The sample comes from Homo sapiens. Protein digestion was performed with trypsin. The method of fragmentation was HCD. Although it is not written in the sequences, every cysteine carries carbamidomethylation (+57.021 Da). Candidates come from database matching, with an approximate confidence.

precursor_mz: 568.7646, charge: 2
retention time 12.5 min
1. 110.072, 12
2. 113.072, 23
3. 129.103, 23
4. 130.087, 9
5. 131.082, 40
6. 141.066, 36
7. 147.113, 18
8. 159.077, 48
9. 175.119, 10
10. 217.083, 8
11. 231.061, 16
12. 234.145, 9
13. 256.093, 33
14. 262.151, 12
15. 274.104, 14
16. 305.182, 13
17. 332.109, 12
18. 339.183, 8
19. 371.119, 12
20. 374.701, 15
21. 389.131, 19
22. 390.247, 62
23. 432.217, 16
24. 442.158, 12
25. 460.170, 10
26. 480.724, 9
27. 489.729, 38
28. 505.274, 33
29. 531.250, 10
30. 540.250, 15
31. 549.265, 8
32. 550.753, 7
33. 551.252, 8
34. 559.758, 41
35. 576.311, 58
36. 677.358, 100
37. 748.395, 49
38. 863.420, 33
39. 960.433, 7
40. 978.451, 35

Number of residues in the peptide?
Number of residues: 11.

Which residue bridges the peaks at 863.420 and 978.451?
It works out to 115.031, which fits aspartate (D) (residue mass 115.027).

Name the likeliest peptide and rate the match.
- GTDDATADSRK (0.99)

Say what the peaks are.
y1 at 147.113, y3 at 390.247, y4 at 505.274, y5 at 576.311, y6 at 677.358, y6++ at 339.183, y7 at 748.395, y7++ at 374.701, y8 at 863.420, y8++ at 432.217, y9 at 978.451, y9++ at 489.729, y10++ at 540.250, b2 at 159.077, b3 at 274.104, b4 at 389.131, b5 at 460.170, y1-H2O at 129.103, y1-NH3 at 130.087, y9-H2O at 960.433, y9-H2O++ at 480.724, y10-H2O++ at 531.250, b2-H2O at 141.066, b3-H2O at 256.093, b4-H2O at 371.119, b5-H2O at 442.158, a2 at 131.082, precursor-H2O++ at 559.758, int. TD at 217.083, int. DD at 231.061, int. TDD at 332.109